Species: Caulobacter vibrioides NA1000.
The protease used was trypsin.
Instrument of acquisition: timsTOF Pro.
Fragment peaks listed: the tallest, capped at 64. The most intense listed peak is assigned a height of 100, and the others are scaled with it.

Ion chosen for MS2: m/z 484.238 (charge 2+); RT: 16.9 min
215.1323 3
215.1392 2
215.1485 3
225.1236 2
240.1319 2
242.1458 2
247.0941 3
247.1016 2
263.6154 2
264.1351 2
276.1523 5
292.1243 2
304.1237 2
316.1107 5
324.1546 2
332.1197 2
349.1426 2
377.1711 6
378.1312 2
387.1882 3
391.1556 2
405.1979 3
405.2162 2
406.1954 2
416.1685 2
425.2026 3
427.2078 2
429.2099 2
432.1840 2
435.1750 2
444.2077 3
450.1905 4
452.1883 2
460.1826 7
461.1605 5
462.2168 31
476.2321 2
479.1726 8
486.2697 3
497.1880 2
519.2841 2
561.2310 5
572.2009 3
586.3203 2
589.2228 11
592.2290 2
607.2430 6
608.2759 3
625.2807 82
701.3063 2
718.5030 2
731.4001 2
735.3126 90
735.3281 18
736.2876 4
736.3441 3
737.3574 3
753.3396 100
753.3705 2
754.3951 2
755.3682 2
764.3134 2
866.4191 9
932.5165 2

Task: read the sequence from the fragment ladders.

The neutral mass of the precursor (m/z 484.238, 2+) is 966.461 Da.

y series, read from the C-terminus, beginning at water plus a proton (19.018):
y2 276.1523: +257.1345 = a mass that would fit A + W, or E + K, or R + T
y3 405.1979: +129.0456 = E
y4 462.2168: +57.0189 = G
y5 625.2807: +163.0639 = Y
y6 753.3396: +128.0589 = Q
y7 866.4191: +113.0795 = L/I
What remains between the final y ion and the whole peptide (MH+)? 101.05 = T

Putting the steps together: TLQYGE<gap 257.1345>. This is not a full sequence. Read L as L or I.

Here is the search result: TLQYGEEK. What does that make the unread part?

257.1345 = EK (calculated 257.138)
Calculated mass 966.466 Da; observed 966.461 Da.

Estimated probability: 99%
Peak annotations:
  215.1392 b(2)
  276.1523 y(2)
  316.1107 int GEE
  377.1711 y(6)++
  387.1882 y(3)-H2O
  405.1979 y(3)
  425.2026 y(7)-NH3++
  444.2077 y(4)-H2O
  462.2168 y(4)
  479.1726 int YGEE
  625.2807 y(5)
  735.3281 y(6)-H2O
  753.3396 y(6)
  866.4191 y(7)